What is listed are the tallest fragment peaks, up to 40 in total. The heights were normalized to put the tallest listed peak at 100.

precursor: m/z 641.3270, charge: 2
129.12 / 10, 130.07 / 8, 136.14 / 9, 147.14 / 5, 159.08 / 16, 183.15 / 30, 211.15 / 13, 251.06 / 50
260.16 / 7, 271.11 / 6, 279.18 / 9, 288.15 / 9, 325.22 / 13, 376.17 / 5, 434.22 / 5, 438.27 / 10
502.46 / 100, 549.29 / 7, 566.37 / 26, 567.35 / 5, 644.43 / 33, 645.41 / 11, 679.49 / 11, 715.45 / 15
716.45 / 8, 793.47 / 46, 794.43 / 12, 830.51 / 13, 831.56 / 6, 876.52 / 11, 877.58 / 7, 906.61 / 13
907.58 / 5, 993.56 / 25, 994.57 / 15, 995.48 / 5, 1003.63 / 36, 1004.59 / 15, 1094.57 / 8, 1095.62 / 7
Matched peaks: y1+ +K at 147.14 | y3+ +YQ at 438.27 | y5+ +GA at 566.37 | y6+ +L at 679.49 | y7+ +N at 793.47 | y8+ +I at 906.61 | y9+ +P at 1003.63 | y9++ at 502.46 | b2+ +DY at 279.18 | b3+ +P at 376.17 | b6+ +INL at 716.45 | y1-H2O+ at 129.12 | y5-NH3+ at 549.29 | a2+ at 251.06 | imm. Y at 136.14 | y5+ isotope at 567.35 | y7+ isotope at 794.43 | y8+ isotope at 907.58 | y9+ isotope at 1004.59
Interpretation: DYPINLGAYQK
ID confidence: very high
Not ruled out: none in contention
Molecular formula: C59H88N14O18 | Theoretical neutral mass: 1280.6401 Da | Error: -0.5 ppm | Explained intensity: 59% | Cleavages seen: 7 of 10 | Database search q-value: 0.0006 | Protein: cellulase (Ccel_2337, B8I5D7) | Protein positions: 292-302 | Observed mass: 1280.639 Da | Stretches of unproven order: D1-Y2, G7-A8, Y9-Q10

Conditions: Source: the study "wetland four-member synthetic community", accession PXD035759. Experimental condition: organism: Ruminiclostridium cellulolyticum + Desulfovibrio vulgaris + Methanospirillum hungatei + Methanosaeta concilii; strain: H10 + Hildenborough + JF-1 + GP6; material: cells (quad-culture cell pellet); medium: modified VM medium with 10 g/L cellulose. Cleaved with trypsin. For these measurements the instrument was LTQ Orbitrap Elite and fragmentation was done by HCD. Low-resolution MS/MS; allow 0.5 m/z on fragment masses.